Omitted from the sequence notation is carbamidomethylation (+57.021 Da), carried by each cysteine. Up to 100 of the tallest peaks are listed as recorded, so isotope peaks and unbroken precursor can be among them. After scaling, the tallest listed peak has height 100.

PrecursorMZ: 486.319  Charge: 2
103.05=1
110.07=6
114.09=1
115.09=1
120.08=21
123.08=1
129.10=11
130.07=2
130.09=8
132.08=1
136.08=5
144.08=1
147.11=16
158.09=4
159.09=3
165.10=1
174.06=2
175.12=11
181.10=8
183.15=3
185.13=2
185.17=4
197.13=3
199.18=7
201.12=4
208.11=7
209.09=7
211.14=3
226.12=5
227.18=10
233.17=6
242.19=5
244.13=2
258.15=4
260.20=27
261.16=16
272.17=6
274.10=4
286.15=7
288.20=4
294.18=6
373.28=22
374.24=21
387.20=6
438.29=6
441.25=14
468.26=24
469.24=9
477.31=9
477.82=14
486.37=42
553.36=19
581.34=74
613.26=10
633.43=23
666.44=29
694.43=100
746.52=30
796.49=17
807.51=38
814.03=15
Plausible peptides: {"QPLFLLLK": "almost certain, 98%"}
PTMs: none
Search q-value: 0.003
Neutral mass: 970.623 Da
Residues the ladder does not order: Q1-P2, F4-L5
Fragment matches:
m/z 147.11: y1 +K
m/z 260.20: y2 +L
m/z 373.28: y3 +L
m/z 633.43: y5 +FL
m/z 746.52: y6 +L
m/z 226.12: b2 +QP
m/z 129.10: y1-H2O
m/z 130.09: y1-NH3
m/z 242.19: y2-H2O
m/z 208.11: b2-H2O
m/z 209.09: b2-NH3
m/z 468.26: b4-H2O
m/z 469.24: b4-NH3
m/z 581.34: b5-H2O
m/z 694.43: b6-H2O
m/z 807.51: b7-H2O
m/z 477.31: p-H2O++
m/z 183.15: internal PL-CO
m/z 199.18: internal LL-CO
m/z 211.14: internal PL
m/z 227.18: internal LL
m/z 233.17: internal LF-CO
m/z 261.16: internal LF
m/z 374.24: internal LFL
m/z 120.08: immonium F

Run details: The study covers Homo sapiens and Toxoplasma gondii RH. Sample conditions: strain: RH AP2XII-1 mAID / AP2XI-2 mAID; material: infected human foreskin fibroblast cells; genotype: AP2XII-1 and AP2XI-2 conditional double knockdown (auxin-inducible degron); treatment: indole-3-acetic acid (AP2 depletion); time: 48 h; medium: DMEM with 10% fetal bovine serum. Protease for the digest: trypsin. What were the spectra measured on? Q Exactive HF.